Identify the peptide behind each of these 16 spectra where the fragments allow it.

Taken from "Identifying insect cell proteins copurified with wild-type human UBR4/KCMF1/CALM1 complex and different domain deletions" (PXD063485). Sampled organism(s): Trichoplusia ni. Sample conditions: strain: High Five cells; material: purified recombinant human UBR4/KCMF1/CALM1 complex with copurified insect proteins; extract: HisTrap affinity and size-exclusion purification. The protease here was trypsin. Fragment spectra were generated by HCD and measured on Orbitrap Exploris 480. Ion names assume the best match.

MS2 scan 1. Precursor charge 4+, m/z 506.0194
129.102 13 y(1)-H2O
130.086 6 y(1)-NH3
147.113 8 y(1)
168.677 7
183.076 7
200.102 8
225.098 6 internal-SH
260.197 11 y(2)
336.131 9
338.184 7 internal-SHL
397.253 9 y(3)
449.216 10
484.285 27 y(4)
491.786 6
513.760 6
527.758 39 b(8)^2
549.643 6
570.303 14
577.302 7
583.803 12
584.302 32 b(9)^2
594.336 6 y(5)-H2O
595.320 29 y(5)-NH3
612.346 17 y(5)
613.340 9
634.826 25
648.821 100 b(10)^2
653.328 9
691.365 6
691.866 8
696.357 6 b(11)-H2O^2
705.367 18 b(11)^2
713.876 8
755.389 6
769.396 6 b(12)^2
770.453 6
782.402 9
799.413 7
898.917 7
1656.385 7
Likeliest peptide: C(cam)ERQ(-nh3)VLREIEIQSHLK
P(correct): 0.65

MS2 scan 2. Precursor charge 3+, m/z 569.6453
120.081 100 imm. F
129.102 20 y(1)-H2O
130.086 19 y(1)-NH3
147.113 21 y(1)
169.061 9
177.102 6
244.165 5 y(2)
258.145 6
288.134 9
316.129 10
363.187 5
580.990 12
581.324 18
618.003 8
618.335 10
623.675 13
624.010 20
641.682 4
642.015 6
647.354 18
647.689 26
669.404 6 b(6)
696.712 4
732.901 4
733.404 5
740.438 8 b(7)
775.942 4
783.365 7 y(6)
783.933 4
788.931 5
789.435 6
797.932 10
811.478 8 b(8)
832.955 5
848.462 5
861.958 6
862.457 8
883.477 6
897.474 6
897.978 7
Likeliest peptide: (cam)-LRAATVAALFDYNPK
P(correct): 0.30

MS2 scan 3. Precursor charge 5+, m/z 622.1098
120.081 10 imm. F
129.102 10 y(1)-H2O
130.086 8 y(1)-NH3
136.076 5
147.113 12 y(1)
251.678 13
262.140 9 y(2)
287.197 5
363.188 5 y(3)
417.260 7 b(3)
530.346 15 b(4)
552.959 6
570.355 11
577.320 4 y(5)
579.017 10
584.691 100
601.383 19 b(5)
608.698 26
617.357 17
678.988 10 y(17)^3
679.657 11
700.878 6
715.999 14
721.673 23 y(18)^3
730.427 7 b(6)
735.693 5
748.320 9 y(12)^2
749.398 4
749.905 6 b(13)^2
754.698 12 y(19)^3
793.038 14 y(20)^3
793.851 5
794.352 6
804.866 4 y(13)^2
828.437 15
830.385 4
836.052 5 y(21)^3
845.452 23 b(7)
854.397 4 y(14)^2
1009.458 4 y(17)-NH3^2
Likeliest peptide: FRLIAEDVQGRNVLC(cam)NFH(cam)GMDLTTDK
P(correct): 0.50
Also possible: FRLIAEDVQGRNVLC(cam)NFHGM(cam)DLTTDK, probability 0.10; FRLIAEDVQGRNVLC(cam)NFHGMD(cam)LTTDK, probability 0.10

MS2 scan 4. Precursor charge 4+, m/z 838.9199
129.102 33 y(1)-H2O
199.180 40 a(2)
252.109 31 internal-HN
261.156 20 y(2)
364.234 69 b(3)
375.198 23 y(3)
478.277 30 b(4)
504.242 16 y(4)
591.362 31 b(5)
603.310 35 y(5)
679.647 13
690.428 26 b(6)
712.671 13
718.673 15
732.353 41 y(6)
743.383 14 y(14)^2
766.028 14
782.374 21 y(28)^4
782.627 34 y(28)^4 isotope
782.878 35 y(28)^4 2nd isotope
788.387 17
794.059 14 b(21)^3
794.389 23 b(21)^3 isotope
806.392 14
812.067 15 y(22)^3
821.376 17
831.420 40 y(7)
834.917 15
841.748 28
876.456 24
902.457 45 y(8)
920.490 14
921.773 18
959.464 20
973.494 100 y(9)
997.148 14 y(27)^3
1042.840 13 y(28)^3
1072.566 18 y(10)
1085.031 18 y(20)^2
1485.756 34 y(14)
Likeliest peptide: LIHNLVNDQHTN(deam)SDHKPTNTVAAVEVENNK
P(correct): 0.45
Also possible: LIHNLVN(deam)DQHTNSDHKPTNTVAAVEVENNK, probability 0.35; LIHNLVNDQHTNSDHKPTNTVAAVEVENNK with an M+1 precursor, probability 0.05

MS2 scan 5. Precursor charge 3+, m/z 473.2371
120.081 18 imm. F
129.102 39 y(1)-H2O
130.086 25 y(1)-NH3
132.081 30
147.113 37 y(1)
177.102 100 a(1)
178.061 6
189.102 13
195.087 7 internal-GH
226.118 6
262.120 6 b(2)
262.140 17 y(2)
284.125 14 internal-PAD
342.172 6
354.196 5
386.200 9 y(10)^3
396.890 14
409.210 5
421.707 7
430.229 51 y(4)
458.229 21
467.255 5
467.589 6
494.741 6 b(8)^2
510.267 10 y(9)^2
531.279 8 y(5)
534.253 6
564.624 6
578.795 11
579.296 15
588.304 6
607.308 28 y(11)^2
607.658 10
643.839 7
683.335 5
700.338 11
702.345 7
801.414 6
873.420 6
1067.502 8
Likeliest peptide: (cam)-FGHGRFQTPADK
P(correct): 0.65

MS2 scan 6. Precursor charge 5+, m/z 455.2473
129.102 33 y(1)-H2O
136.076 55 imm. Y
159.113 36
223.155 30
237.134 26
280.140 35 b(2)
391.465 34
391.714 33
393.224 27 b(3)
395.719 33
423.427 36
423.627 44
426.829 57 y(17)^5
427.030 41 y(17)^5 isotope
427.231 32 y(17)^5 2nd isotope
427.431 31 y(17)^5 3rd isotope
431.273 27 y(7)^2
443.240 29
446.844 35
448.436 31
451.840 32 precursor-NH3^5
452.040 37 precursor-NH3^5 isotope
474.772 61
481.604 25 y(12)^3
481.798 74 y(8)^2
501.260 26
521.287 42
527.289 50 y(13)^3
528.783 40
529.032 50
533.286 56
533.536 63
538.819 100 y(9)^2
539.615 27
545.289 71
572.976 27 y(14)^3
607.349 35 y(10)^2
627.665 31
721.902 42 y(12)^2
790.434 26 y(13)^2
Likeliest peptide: (carb)-VHIYHHTQHNTFRVVGRK
P(correct): 0.85

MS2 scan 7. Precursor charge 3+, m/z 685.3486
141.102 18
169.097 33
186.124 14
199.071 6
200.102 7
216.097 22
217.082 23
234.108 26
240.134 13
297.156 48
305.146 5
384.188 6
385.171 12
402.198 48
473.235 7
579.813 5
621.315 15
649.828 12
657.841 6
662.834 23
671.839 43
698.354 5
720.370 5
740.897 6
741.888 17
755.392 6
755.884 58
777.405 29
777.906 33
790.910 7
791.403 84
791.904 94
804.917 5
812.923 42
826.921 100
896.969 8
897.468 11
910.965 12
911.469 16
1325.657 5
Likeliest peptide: unassigned

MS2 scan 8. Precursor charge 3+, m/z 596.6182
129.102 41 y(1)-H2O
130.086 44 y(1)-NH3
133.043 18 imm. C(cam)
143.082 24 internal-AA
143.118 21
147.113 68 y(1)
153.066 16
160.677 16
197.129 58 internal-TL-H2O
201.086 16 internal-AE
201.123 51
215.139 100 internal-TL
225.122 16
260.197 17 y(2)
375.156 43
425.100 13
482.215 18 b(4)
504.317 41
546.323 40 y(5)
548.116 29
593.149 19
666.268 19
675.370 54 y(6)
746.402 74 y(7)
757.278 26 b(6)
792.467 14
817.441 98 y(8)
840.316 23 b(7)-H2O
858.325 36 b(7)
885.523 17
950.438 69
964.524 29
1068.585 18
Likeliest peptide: (cam)-GMHVDC(cam)TLAAEGQTLK
P(correct): 0.35
Also possible: GMH(cam)VDC(cam)TLAAEGQTLK, probability 0.30; GM(cam)HVDC(cam)TLAAEGQTLK, probability 0.05

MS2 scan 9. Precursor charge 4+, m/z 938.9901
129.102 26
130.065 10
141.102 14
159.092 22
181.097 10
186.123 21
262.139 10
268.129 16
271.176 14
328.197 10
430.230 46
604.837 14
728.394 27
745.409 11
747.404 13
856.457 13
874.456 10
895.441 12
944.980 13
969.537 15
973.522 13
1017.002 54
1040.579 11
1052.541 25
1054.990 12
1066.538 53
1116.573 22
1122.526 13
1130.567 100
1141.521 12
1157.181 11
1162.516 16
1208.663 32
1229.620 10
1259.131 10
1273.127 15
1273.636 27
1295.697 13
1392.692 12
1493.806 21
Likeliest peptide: unknown

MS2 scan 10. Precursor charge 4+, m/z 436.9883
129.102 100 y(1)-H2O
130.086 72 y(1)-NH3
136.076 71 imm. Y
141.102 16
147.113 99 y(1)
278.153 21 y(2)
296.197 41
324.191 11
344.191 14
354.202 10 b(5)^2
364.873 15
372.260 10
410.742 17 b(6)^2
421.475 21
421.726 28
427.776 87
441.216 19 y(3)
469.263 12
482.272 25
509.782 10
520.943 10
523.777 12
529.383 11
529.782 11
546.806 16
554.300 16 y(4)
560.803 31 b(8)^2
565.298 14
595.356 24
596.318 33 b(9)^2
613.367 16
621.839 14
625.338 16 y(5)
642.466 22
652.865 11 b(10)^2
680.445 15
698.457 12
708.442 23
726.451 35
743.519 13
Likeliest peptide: KIDRH(cam)LYHALYMK
P(correct): 0.30
Also possible: (cam)-KIDRHLYHALYMK, probability 0.30; KID(cam)RHLYHALYMK, probability 0.05

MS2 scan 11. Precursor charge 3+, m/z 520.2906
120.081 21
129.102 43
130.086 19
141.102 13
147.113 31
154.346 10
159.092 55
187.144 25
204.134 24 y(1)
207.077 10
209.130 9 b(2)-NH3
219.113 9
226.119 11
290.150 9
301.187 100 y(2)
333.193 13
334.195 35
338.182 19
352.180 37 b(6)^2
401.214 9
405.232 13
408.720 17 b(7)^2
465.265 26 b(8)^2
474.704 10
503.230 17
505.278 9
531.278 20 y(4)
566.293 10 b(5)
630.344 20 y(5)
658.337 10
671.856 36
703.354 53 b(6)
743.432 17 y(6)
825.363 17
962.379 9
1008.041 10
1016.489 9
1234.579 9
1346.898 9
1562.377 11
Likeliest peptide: KPQPDHILVTEPK(cam)
P(correct): 0.25
Also possible: KPQPDHILVTE(cam)PK, probability 0.05

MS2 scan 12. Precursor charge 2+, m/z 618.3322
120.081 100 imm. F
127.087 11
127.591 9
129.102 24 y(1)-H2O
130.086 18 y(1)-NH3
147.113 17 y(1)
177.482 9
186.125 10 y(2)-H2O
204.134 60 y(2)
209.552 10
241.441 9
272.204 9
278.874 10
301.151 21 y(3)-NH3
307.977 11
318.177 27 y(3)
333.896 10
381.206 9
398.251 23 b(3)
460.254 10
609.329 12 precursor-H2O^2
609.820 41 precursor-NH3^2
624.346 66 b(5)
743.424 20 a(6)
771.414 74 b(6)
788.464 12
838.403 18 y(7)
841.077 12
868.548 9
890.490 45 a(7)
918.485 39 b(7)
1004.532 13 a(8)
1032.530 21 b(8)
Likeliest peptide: (cam)-RALPEFFNGK
P(correct): 0.70

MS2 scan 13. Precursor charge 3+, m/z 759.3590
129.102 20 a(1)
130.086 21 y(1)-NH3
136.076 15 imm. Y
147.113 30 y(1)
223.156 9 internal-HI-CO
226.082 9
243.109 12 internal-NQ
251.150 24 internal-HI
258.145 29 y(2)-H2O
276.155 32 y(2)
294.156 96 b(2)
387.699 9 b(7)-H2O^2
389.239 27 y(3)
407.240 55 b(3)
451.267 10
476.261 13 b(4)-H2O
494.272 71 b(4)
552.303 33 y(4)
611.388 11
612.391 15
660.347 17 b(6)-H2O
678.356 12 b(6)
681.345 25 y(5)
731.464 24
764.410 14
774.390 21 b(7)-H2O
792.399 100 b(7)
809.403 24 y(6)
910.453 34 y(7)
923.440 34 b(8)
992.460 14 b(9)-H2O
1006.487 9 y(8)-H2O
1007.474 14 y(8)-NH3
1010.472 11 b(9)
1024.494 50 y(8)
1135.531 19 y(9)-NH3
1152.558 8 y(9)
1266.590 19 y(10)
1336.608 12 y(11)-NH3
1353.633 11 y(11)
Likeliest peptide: (carb)-LHISPSNMSNQNTQEYLEK
P(correct): 0.90

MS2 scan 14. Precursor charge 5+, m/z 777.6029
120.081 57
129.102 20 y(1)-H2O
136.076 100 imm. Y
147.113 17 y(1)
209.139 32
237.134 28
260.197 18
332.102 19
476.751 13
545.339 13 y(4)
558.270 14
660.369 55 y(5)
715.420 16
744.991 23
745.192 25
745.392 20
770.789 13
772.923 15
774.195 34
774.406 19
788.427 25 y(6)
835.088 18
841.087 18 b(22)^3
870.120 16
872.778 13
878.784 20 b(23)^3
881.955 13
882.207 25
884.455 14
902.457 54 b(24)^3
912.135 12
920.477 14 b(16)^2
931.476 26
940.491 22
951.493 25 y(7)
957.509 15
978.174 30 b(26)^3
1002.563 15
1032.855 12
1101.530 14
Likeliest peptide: YPVHVNAITMSRVEEILQEHSSIALNYQDEIRK with an M+1 precursor
P(correct): 0.85

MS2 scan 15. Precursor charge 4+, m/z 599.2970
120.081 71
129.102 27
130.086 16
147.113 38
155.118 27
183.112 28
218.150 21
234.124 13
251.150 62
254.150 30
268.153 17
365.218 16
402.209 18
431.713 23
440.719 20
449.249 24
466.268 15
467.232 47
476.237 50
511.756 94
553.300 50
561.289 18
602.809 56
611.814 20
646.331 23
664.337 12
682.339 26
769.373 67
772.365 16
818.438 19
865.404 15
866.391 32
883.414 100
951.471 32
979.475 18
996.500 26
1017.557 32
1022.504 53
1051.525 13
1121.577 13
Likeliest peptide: not identified

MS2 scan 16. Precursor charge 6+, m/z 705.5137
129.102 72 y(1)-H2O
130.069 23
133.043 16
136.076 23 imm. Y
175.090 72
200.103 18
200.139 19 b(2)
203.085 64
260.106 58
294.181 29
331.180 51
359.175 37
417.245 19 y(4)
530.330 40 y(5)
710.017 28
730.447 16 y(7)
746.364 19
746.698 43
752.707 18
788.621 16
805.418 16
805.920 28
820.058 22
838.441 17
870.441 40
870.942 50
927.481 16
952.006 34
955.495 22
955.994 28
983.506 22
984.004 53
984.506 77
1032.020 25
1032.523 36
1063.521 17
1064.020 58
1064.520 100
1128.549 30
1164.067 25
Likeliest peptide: AKIEDDEYKTEEQTYYSIAHTVHESVTEQASILVNGK with an M+2 precursor
P(correct): 0.55